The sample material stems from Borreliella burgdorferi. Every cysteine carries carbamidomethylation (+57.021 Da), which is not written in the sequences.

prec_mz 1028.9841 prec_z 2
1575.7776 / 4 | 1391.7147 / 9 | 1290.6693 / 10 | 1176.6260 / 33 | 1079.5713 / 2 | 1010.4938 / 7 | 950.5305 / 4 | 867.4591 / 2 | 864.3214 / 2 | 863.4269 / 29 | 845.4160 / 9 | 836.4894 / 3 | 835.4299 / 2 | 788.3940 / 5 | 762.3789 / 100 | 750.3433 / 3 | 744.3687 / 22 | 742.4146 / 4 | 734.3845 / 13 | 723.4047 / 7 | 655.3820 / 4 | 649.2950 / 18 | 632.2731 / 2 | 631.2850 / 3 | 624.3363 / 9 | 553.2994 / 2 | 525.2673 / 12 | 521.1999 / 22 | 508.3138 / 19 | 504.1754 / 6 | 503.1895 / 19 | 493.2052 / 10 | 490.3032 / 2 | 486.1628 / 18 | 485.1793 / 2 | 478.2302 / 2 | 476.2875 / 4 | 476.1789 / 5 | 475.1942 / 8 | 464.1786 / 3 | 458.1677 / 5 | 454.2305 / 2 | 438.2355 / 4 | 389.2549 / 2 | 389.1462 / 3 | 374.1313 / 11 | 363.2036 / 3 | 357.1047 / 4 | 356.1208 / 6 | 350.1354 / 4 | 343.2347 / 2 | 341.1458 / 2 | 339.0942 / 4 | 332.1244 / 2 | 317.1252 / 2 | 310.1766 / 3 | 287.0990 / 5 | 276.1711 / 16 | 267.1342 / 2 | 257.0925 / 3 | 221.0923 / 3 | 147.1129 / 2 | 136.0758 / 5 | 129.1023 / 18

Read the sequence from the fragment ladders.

The 2+ precursor ion, m/z 1028.9841, has neutral mass 2055.954 Da.

The y ions, taken from the C-terminus, build up from water plus a proton (19.018):
y1 147.1129: +128.0951 = K
y2 310.1766: +163.0637 = Y
y 438.2355: +128.0589 = a gap that could be Q, or A + G
y 525.2673: +87.0318 = S
y 624.3363: +99.0690 = V
y 723.4047: +99.0684 = V
y 836.4894: +113.0847 = L/I
y 950.5305: +114.0411 = N
y 1079.5713: +129.0408 = E
y 1176.6260: +97.0547 = P
y 1290.6693: +114.0433 = N
y 1391.7147: +101.0454 = T
From the last y ion to the intact peptide (MH+): 665.25 = a gap, not read here

b ions read from the N-terminal end; the starting point is a proton (1.007):
b2 221.0923: +220.0850 = a gap that could be G + Y
b3 350.1354: +129.0431 = E
b4 464.1786: +114.0432 = N

b 464.1786 plus y 1391.7147 differs from the neutral mass plus two protons by 202.07 = a gap that could be A + M, or D + S

These singly charged ions give only part of the sequence: [gap 220.0850]EN[gap 202.07]TNPENLVVS[gap 128.0589]YK. I and L are not distinguished.

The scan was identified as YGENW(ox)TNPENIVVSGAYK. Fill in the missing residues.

YG accounts for the 220.0850 gap (calc. 220.085).
W(ox) accounts for the 202.07 gap (calc. 202.074).
GA accounts for the 128.0589 gap (calc. 128.059).
Calculated mass 2055.954 Da; observed 2055.954 Da.

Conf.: 0.99
Matched peaks: 147.1129 y1; 310.1766 y2; 438.2355 y4; 525.2673 y5; 624.3363 y6; 723.4047 y7; 836.4894 y8; 950.5305 y9; 1079.5713 y10; 1176.6260 y11; 1290.6693 y12; 1391.7147 y13; 221.0923 b2; 350.1354 b3; 464.1786 b4; 129.1023 y1-H2O; 363.2036 y3-H2O; 1575.7776 y14-H2O; 788.3940 y14-H2O^2; 845.4160 y15-H2O^2; 332.1244 b3-H2O; 864.3214 b7-NH3; 341.1458 internal NPE; 454.2305 internal PENI; 503.1895 internal GENW(ox); 553.2994 internal PENIV; 136.0758 Y immonium